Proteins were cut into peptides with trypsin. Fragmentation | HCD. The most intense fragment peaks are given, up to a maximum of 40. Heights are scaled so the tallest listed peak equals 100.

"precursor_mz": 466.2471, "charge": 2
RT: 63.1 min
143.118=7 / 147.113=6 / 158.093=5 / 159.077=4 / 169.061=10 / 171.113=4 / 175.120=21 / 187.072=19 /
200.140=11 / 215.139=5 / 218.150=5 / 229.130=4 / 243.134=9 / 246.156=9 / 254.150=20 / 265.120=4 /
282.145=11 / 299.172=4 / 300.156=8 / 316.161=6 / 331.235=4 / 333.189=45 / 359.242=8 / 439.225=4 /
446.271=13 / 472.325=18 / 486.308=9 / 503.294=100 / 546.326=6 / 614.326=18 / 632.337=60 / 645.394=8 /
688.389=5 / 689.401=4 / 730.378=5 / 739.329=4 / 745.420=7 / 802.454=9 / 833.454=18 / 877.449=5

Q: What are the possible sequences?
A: EGLEGISAR
ID confidence: firm, 99%

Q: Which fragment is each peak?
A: [(175.120, "y1 +R"), (246.156, "y2 +A"), (333.189, "y3 +S"), (446.271, "y4 +I"), (503.294, "y5 +G"), (632.337, "y6 +E"), (745.420, "y7 +L"), (187.072, "b2 +EG"), (300.156, "b3 +L"), (158.093, "y1-NH3"), (229.130, "y2-NH3"), (316.161, "y3-NH3"), (614.326, "y6-H2O"), (169.061, "b2-H2O"), (282.145, "b3-H2O"), (159.077, "a2"), (143.118, "GL-CO internal"), (171.113, "GL internal"), (215.139, "LE-CO internal"), (243.134, "LE internal")]